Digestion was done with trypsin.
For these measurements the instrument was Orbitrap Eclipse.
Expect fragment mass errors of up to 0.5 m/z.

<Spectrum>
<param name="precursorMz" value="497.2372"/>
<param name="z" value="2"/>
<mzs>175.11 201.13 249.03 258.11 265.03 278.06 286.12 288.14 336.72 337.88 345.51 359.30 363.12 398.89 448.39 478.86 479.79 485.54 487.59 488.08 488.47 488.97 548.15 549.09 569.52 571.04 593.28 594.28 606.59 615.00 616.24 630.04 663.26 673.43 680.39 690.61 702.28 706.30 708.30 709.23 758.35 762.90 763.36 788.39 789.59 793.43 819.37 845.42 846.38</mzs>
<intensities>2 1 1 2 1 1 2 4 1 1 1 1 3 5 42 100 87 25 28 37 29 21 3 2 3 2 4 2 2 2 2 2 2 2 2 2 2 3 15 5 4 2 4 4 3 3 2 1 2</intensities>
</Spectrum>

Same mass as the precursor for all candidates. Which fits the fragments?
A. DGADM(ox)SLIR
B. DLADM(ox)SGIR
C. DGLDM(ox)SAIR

Option C. Matches (b and y ions) = 7 for A, 5 for B and 9 for C.

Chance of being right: 99%
Matched peaks: 175.11 -> y1; 288.14 -> y2; 593.28 -> y5; 708.30 -> y6; 286.12 -> b3; 548.15 -> b5; 706.30 -> b7; 819.37 -> b8; 488.08 -> precursor-H2O++; 709.23 -> y6 iso1